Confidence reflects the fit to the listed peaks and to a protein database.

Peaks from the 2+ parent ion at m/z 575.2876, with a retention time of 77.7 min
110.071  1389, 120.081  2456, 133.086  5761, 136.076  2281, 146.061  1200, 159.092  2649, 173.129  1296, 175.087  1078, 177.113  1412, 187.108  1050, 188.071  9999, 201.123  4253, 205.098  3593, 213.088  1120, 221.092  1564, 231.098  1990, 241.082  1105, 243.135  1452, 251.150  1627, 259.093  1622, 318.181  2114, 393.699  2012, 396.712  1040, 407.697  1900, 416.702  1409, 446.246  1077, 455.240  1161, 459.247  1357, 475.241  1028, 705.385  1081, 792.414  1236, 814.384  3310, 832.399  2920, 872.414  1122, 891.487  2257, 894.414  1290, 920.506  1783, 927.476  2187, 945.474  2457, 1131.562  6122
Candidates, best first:
1) EEVSHLHLW | 0.99
Explained intensity: 46% | Bonds covered: 6 of 8 | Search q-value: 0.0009 | Protein: Macrophage-capping protein (CAPG, P40121) | Protein positions: 56-64
Peak assignments: 110.071 = Imm-H; 159.092 = Imm-W; 187.108 = internal-VS; 205.098 = y1; 231.098 = a2; 241.082 = b2-H2O; 251.150 = internal-HL; 259.093 = b2; 318.181 = y2; 396.712 = y6 2+; 407.697 = b7-H2O 2+; 416.702 = b7 2+; 446.246 = y7 2+; 455.240 = y3; 475.241 = internal-SHLH; 705.385 = y5; 792.414 = y6; 814.384 = b7-H2O; 832.399 = b7; 891.487 = y7; 927.476 = b8-H2O; 945.474 = b8

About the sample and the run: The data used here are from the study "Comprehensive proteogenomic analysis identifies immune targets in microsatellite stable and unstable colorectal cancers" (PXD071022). The sample material stems from Homo sapiens. Sample details: material: primary tumor tissue (large intestine); clinical group: colorectal adenocarcinoma; extract: HLA class I peptides (W6/32 immunoprecipitation). Take into account that no protease digestion was applied to these peptides. MS instrument: Orbitrap Ascend.